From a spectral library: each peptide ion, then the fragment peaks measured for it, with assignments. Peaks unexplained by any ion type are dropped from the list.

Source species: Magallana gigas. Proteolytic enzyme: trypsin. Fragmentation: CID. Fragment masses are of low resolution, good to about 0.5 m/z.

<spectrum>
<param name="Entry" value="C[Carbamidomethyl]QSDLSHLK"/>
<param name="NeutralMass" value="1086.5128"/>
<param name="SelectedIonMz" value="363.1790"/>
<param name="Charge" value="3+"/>
<mz_values>147.19 260.32 299.43 357.06 400.45 464.34 484.36 485.37 491.18</mz_values>
<intensity_values>8 8 34 100 24 6 17 6 18</intensity_values>
<label>"y1" "y2" "y5²⁺" "y6²⁺" "y7²⁺" "y8²⁺" "y4" "y4 M+1" "b4"</label>
</spectrum>
ID confidence: probable, 95%

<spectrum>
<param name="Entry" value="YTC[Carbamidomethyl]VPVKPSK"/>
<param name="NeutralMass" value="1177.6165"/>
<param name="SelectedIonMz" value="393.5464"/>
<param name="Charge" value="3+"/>
<mz_values>136.07 213.15 237.09 265.17 328.44 331.24 377.89 387.50 457.89 459.35 508.41 655.39 656.39</mz_values>
<intensity_values>17 10 16 14 11 2 8 86 100 4 95 15 5</intensity_values>
<label>"Y immonium" "b3²⁺ or y6-H2O³⁺" "a2" "b2" "y6²⁺" "y3" "y7²⁺" "prec-H2O³⁺" "y8²⁺" "y4" "y9²⁺" "y6" "y6 M+1"</label>
</spectrum>
ID confidence: confident, 99%

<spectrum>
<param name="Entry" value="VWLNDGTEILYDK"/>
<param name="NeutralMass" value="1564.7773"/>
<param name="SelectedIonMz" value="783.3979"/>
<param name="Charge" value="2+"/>
<mz_values>258.31 262.23 286.20 399.28 425.27 426.29 513.32 538.29 539.31 628.40 640.95 651.42 734.05 762.49 768.51 774.61 881.59 898.44 938.51 939.53 1010.59 1011.46 1028.46 1029.51 1053.52 1054.50 1124.59 1141.66 1142.60 1167.57 1168.55 1262.65 1263.70 1280.70 1281.66 1287.76 1304.63 1305.76 1419.74</mz_values>
<intensity_values>6 8 32 10 21 5 5 37 8 15 17 14 43 9 6 31 10 4 41 17 6 10 15 5 25 13 7 8 5 73 30 5 5 100 47 5 9 6 4</intensity_values>
<label>"a2" "y2" "b2" "b3" "y3" "y3 M+1" "b4" "y4" "y4 M+1" "b5" "y11²⁺" "y5" "y12²⁺" "y6-H2O" "b7-H2O" "prec-H2O²⁺" "y7" "b8-NH3" "y8" "y8 M+1" "b9-H2O" "b9-NH3" "b9" "b9 M+1" "y9" "y9 M+1" "b10-NH3" "b10" "b10 M+1" "y10" "y10 M+1" "y11-H2O" "y11-NH3" "y11" "y11 M+1" "b11-NH3" "b11" "b11 M+1" "b12"</label>
</spectrum>
ID confidence: confident, 99%

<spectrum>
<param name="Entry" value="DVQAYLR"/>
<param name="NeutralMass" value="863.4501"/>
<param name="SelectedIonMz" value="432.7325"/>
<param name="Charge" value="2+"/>
<mz_values>157.22 175.19 187.18 215.19 288.33 325.78 343.29 414.32 423.62 451.37 522.32 650.38 662.40</mz_values>
<intensity_values>15 8 30 30 11 67 23 32 61 26 61 100 14</intensity_values>
<label>"y1-H2O" "y1" "a2" "b2" "y2" "y5²⁺" "b3" "b4" "prec-H2O²⁺" "y3" "y4" "y5" "a6"</label>
</spectrum>
ID confidence: probable, 95%

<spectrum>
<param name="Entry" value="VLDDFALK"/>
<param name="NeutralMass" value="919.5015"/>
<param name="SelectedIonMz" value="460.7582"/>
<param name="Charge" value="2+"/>
<mz_values>185.15 213.18 328.31 425.22 443.27 444.27 593.33 708.35 709.34 821.38 822.41</mz_values>
<intensity_values>18 15 2 2 18 3 4 100 15 9 2</intensity_values>
<label>"a2" "b2" "b3" "b4-H2O" "b4" "b4 M+1" "y5" "y6" "y6 M+1" "y7" "y7 M+1"</label>
</spectrum>
ID confidence: probable, 95%

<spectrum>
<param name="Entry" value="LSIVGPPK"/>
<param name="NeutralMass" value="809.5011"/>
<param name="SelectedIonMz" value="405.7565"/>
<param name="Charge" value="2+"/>
<mz_values>173.10 201.10 244.15 314.27 341.30 396.48 398.31 399.25 452.28 470.27 497.31 498.30 610.36 611.37 697.35 698.36</mz_values>
<intensity_values>8 13 14 7 11 100 28 11 6 10 25 5 36 7 19 4</intensity_values>
<label>"a2" "b2" "y2" "b3" "y3" "prec-H2O²⁺" "y4" "y4 M+1" "b5-H2O" "b5" "y5" "y5 M+1" "y6" "y6 M+1" "y7" "y7 M+1"</label>
</spectrum>
ID confidence: confident, 99%